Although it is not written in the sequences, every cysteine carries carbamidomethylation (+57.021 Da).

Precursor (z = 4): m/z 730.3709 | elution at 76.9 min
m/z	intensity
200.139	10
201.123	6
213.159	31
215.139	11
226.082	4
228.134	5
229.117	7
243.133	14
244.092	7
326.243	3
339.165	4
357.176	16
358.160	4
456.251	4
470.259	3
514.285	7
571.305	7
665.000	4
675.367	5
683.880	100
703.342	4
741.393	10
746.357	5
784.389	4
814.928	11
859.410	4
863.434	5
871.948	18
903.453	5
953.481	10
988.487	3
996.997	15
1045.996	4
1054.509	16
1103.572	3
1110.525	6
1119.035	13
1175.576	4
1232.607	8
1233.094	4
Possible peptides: {"LVIENLEDSYNFDPKNPTLRGEQAR": 0.99}
Monoisotopic mass: 2917.4570 Da
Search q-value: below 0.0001
Taxon: Streptococcus mutans
Residues whose order the peaks leave open: L1-V2, E4-N5, P14-K15, P17-R25
Identified fragments: 683.880 y12^2, 213.159 b2, 871.948 y15^2, 357.176 int IEN, 1054.509 y18^2, 996.997 y17^2, 243.133 int IE, 1119.035 y19^2, 814.928 y14^2, 215.139 int TL, 741.393 y13^2, 953.481 y16^2, 200.139 int NL-CO, 244.092 int EN, 514.285 y9^2, 571.305 y10^2, 1110.525 y19-NH3^2, 228.134 int NL, 863.434 y15-NH3^2, 746.357 y19^3, 675.367 y12-NH3^2, 1045.996 y18-NH3^2, 339.165 int IEN-H2O, 665.000 y17^3, 703.342 y18^3, 358.160 int LED, 1175.576 y20^2, 456.251 y12^3, 226.082 int EN-H2O, 326.243 b3, 988.487 y17-NH3^2, 470.259 int IENL

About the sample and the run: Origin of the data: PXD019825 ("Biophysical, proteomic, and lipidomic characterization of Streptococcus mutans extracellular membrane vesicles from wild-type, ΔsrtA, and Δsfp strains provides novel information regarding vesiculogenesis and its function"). Derived from Streptococcus mutans serotype C. Protein digestion was performed with trypsin. Mass spectrometer used: Q Exactive HF.